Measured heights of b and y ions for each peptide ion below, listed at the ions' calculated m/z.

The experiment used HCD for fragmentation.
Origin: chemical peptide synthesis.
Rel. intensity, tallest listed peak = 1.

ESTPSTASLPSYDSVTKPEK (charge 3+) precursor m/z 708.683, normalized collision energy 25
m/z:903.960 | y:1.00 | id:y17 2+
m/z:625.817 | y:0.36 | id:y11 2+
m/z:761.393 | y:0.26 | id:y14 2+
m/z:1250.626 | y:0.20 | id:y11
m/z:811.917 | y:0.19 | id:y15 2+
m/z:725.875 | y:0.18 | id:y13 2+
m/z:855.433 | y:0.16 | id:y16 2+
m/z:954.483 | y:0.09 | id:y18 2+
m/z:373.208 | y:0.08 | id:y3
m/z:682.359 | y:0.06 | id:y12 2+
m/z:903.478 | y:0.06 | id:y8
m/z:788.451 | y:0.05 | id:y7
m/z:318.130 | y:0.04 | id:b3
m/z:602.351 | y:0.04 | id:y5
m/z:217.082 | y:0.03 | id:b2
m/z:394.729 | y:0.02 | id:y7 2+
m/z:452.243 | y:0.02 | id:y8 2+
m/z:533.774 | y:0.02 | id:y9 2+
m/z:998.000 | y:0.02 | id:y19 2+
m/z:1066.542 | y:0.02 | id:y9
m/z:1153.573 | y:0.02 | id:y10
m/z:501.303 | y:0.01 | id:y4
m/z:701.419 | y:0.01 | id:y6
m/z:1521.780 | y:0.01 | id:y14

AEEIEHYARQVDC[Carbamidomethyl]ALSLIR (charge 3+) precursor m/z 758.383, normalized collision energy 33
m/z:851.446 | y:1.00 | id:y14 2+
m/z:915.968 | y:0.95 | id:y15 2+
m/z:782.917 | y:0.68 | id:y13 2+
m/z:201.087 | y:0.58 | id:b2
m/z:330.130 | y:0.49 | id:b3
m/z:972.510 | y:0.47 | id:y16 2+
m/z:1037.031 | y:0.46 | id:y17 2+
m/z:701.385 | y:0.39 | id:y12 2+
m/z:832.471 | y:0.37 | id:y7
m/z:175.119 | y:0.25 | id:y1
m/z:721.339 | y:0.18 | id:b12 2+
m/z:947.498 | y:0.16 | id:y8
m/z:709.315 | y:0.14 | id:b6
m/z:488.319 | y:0.11 | id:y4
m/z:665.867 | y:0.11 | id:y11 2+
m/z:836.873 | y:0.11 | id:b14 2+
m/z:550.262 | y:0.05 | id:b9 2+
m/z:601.403 | y:0.05 | id:y5
m/z:672.440 | y:0.05 | id:y6
m/z:893.415 | y:0.05 | id:b15 2+
m/z:401.287 | y:0.04 | id:y3
m/z:443.214 | y:0.04 | id:b4
m/z:614.291 | y:0.04 | id:b10 2+
m/z:801.354 | y:0.04 | id:b13 2+
m/z:1046.566 | y:0.04 | id:y9
m/z:1101.552 | y:0.04 | id:y18 2+

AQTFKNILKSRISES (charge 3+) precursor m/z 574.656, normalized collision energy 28
m/z:761.933 | y:1.00 | id:y13 2+
m/z:200.103 | y:0.39 | id:b2
m/z:806.437 | y:0.24 | id:y7
m/z:711.409 | y:0.22 | id:y12 2+
m/z:678.342 | y:0.20 | id:y6
m/z:637.875 | y:0.11 | id:y11 2+
m/z:803.441 | y:0.09 | id:b7
m/z:403.722 | y:0.08 | id:y7 2+
m/z:808.960 | y:0.07 | id:b14 2+
m/z:919.521 | y:0.07 | id:y8
m/z:301.151 | y:0.06 | id:b3
m/z:690.357 | y:0.06 | id:b6
m/z:106.050 | y:0.05 | id:y1
m/z:460.264 | y:0.05 | id:y8 2+
m/z:573.828 | y:0.04 | id:y10 2+
m/z:402.224 | y:0.03 | id:b7 2+
m/z:825.962 | y:0.03 | id:y14 2+
m/z:916.525 | y:0.03 | id:b8
m/z:591.310 | y:0.02 | id:y5
m/z:644.380 | y:0.02 | id:b11 2+
m/z:700.922 | y:0.02 | id:b12 2+
m/z:744.438 | y:0.02 | id:b13 2+
m/z:1146.648 | y:0.02 | id:y10
m/z:322.124 | y:0.01 | id:y3
m/z:516.806 | y:0.01 | id:y9 2+
m/z:1032.605 | y:0.01 | id:y9

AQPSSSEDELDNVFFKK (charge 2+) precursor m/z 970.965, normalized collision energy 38
m/z:200.103 | y:1.00 | id:b2
m/z:569.345 | y:0.91 | id:y4
m/z:275.208 | y:0.58 | id:y2
m/z:422.276 | y:0.58 | id:y3
m/z:782.456 | y:0.47 | id:y6
m/z:897.483 | y:0.31 | id:y7
m/z:1254.636 | y:0.29 | id:y10
m/z:147.113 | y:0.26 | id:y1
m/z:1010.567 | y:0.25 | id:y8
m/z:668.413 | y:0.21 | id:y5
m/z:1139.609 | y:0.18 | id:y9
m/z:1557.743 | y:0.17 | id:y13
m/z:1470.711 | y:0.14 | id:y12
m/z:871.418 | y:0.10 | id:y15 2+
m/z:1383.679 | y:0.06 | id:y11
m/z:822.891 | y:0.04 | id:y14 2+
m/z:1741.828 | y:0.04 | id:y15

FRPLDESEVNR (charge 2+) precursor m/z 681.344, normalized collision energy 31
m/z:1058.511 | y:1.00 | id:y9
m/z:304.177 | y:0.36 | id:b2
m/z:733.348 | y:0.36 | id:y6
m/z:529.759 | y:0.27 | id:y9 2+
m/z:629.341 | y:0.27 | id:b5
m/z:974.458 | y:0.27 | id:b8
m/z:175.119 | y:0.18 | id:y1
m/z:848.374 | y:0.18 | id:y7
m/z:388.230 | y:0.09 | id:y3
m/z:604.305 | y:0.09 | id:y5

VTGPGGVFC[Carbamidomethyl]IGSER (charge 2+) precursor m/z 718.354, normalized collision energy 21
m/z:618.296 | y:1.00 | id:y12 2+
m/z:589.785 | y:0.39 | id:y11 2+
m/z:668.819 | y:0.21 | id:y13 2+
m/z:868.398 | y:0.19 | id:y7
m/z:568.309 | y:0.11 | id:b7
m/z:448.215 | y:0.10 | id:y4
m/z:721.330 | y:0.08 | id:y6
m/z:1235.584 | y:0.05 | id:y12
m/z:201.123 | y:0.04 | id:b2
m/z:469.241 | y:0.04 | id:b6
m/z:561.299 | y:0.04 | id:y5
m/z:967.467 | y:0.04 | id:y8
m/z:1024.488 | y:0.04 | id:y9
m/z:715.377 | y:0.03 | id:b8
m/z:988.492 | y:0.03 | id:b10
m/z:175.119 | y:0.02 | id:y1
m/z:391.194 | y:0.02 | id:y3
m/z:412.219 | y:0.02 | id:b5
m/z:1081.510 | y:0.02 | id:y10
m/z:1178.562 | y:0.02 | id:y11
m/z:304.162 | y:0.01 | id:y2
m/z:875.408 | y:0.01 | id:b9

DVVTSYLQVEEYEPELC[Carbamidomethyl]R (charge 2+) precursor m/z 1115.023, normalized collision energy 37
m/z:674.329 | y:1.00 | id:y5
m/z:215.103 | y:0.48 | id:b2
m/z:1224.520 | y:0.46 | id:y9
m/z:1323.589 | y:0.35 | id:y10
m/z:966.435 | y:0.31 | id:y7
m/z:314.171 | y:0.24 | id:b3
m/z:1564.731 | y:0.21 | id:y12
m/z:1095.478 | y:0.20 | id:y8
m/z:803.372 | y:0.18 | id:y6
m/z:1451.647 | y:0.18 | id:y11
m/z:175.119 | y:0.17 | id:y1
m/z:448.234 | y:0.17 | id:y3
m/z:415.219 | y:0.11 | id:b4
m/z:335.150 | y:0.09 | id:y2
m/z:1727.795 | y:0.04 | id:y13

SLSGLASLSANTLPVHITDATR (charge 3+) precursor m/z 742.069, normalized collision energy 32
m/z:1009.543 | y:1.00 | id:y9
m/z:201.123 | y:0.34 | id:b2
m/z:347.204 | y:0.21 | id:y3
m/z:505.275 | y:0.20 | id:y9 2+
m/z:748.397 | y:0.20 | id:y14 2+
m/z:883.973 | y:0.19 | id:y17 2+
m/z:563.278 | y:0.17 | id:y5
m/z:848.455 | y:0.17 | id:y16 2+
m/z:813.421 | y:0.16 | id:y7
m/z:676.362 | y:0.13 | id:y6
m/z:1122.627 | y:0.12 | id:y10
m/z:345.177 | y:0.11 | id:b4
m/z:407.214 | y:0.10 | id:y7 2+
m/z:669.362 | y:0.10 | id:y12 2+
m/z:704.881 | y:0.09 | id:y13 2+
m/z:804.939 | y:0.09 | id:y15 2+
m/z:288.155 | y:0.08 | id:b3
m/z:1337.717 | y:0.08 | id:y12
m/z:458.261 | y:0.07 | id:b5
m/z:561.817 | y:0.07 | id:y10 2+
m/z:1012.542 | y:0.07 | id:y20 2+
m/z:1223.674 | y:0.07 | id:y11
m/z:1495.786 | y:0.06 | id:y14
m/z:175.119 | y:0.05 | id:y1
m/z:912.490 | y:0.05 | id:y8
m/z:1408.754 | y:0.05 | id:y13
m/z:529.298 | y:0.04 | id:b6
m/z:462.231 | y:0.03 | id:y4
m/z:969.026 | y:0.03 | id:y19 2+
m/z:276.167 | y:0.02 | id:y2
m/z:282.143 | y:0.02 | id:y5 2+
m/z:612.341 | y:0.02 | id:y11 2+
m/z:616.330 | y:0.02 | id:b7
m/z:940.515 | y:0.02 | id:y18 2+
m/z:456.749 | y:0.01 | id:y8 2+

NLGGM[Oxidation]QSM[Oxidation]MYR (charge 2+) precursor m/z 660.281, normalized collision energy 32
m/z:1092.427 | y:1.00 | id:y9
m/z:228.134 | y:0.95 | id:b2
m/z:831.349 | y:0.60 | id:y6
m/z:703.290 | y:0.56 | id:y5
m/z:175.119 | y:0.47 | id:y1
m/z:338.182 | y:0.36 | id:y2
m/z:469.223 | y:0.29 | id:y3
m/z:616.258 | y:0.20 | id:y4
m/z:1035.406 | y:0.20 | id:y8
m/z:704.303 | y:0.18 | id:b7
m/z:285.156 | y:0.15 | id:b3
m/z:603.259 | y:0.15 | id:y10 2+
m/z:978.384 | y:0.11 | id:y7
m/z:342.177 | y:0.07 | id:b4
m/z:489.696 | y:0.07 | id:y7 2+
m/z:546.717 | y:0.05 | id:y9 2+